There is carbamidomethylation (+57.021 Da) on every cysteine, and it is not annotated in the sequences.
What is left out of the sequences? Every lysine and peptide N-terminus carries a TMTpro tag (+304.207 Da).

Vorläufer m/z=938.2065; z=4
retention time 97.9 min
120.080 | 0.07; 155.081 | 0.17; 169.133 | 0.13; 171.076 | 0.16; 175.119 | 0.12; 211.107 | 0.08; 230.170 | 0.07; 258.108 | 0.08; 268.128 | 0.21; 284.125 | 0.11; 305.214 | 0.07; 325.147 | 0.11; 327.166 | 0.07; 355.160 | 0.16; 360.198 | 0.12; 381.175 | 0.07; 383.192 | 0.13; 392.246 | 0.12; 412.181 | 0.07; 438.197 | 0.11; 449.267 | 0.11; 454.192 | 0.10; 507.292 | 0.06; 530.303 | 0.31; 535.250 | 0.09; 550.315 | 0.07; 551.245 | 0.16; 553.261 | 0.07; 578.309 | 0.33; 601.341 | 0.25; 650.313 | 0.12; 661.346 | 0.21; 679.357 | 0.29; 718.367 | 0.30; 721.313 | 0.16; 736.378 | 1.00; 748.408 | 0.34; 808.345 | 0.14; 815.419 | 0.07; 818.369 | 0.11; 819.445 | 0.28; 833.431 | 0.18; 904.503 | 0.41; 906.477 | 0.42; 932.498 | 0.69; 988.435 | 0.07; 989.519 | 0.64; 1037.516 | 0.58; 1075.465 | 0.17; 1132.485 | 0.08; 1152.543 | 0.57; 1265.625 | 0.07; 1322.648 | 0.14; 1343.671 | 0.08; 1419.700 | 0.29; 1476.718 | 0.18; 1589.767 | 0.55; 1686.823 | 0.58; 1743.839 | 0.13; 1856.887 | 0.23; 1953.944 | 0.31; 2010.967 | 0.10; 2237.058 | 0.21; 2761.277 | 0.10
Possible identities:
#1 SGETGPVGPP[Oxidation]GSP[Oxidation]GP[Oxidation]P[Oxidation]GPP[Oxidation]GPP[Oxidation]GPGIDMSAFAGLGQR: 65%
Explained peaks: 736.378 (b5), 932.498 (b7), 989.519 (b8), 1037.516 (y10), 1686.823 (y17), 1152.543 (y11), 1589.767 (y16), 906.477 (y9), 904.503 (a7), 748.408 (y7), 578.309 (b3), 1953.944 (y20), 530.303 (y5), 718.367 (b5-H2O), 679.357 (b4), 1419.700 (y14), 819.445 (y8), 601.341 (y6), 1856.887 (y19), 268.128 (internal GPP[Oxidation]), 661.346 (b4-H2O), 2237.058 (y23), 1476.718 (y15), 833.431 (b6), 155.081 (internal GP), 551.245 (internal P[Oxidation]GP[Oxidation]P[Oxidation]GP), 171.076 (internal P[Oxidation]G), 355.160 (internal PP[Oxidation]GS), 1322.648 (y13), 1743.839 (y18), 383.192 (internal PGID), 360.198 (y3), 175.119 (y1), 392.246 (b1), 325.147 (internal GPP[Oxidation]G), 284.125 (internal P[Oxidation]GP[Oxidation]), 449.267 (b2), 438.197 (internal P[Oxidation]GPP[Oxidation]G), 2761.277 (y29), 2010.967 (y21), 454.192 (internal P[Oxidation]GP[Oxidation]P[Oxidation]G), 535.250 (internal P[Oxidation]GPP[Oxidation]GP), 211.107 (internal PP[Oxidation]), 1343.671 (b12), 258.108 (internal P[Oxidation]GS), 381.175 (internal P[Oxidation]P[Oxidation]GP), 1265.625 (y12), 120.080 (immonium F), 553.261 (internal P[Oxidation]GPGID), 550.315 (a3), 815.419 (b6-H2O), 305.214 (intact tag)

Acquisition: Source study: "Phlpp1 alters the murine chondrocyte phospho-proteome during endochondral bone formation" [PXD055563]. The sample analysed here came from Mus musculus. Sample details: material: chondrocytes; extract: total protein (unenriched); fraction: 01. Digestion enzyme: trypsin. Acquisition instrument: Orbitrap Fusion Lumos.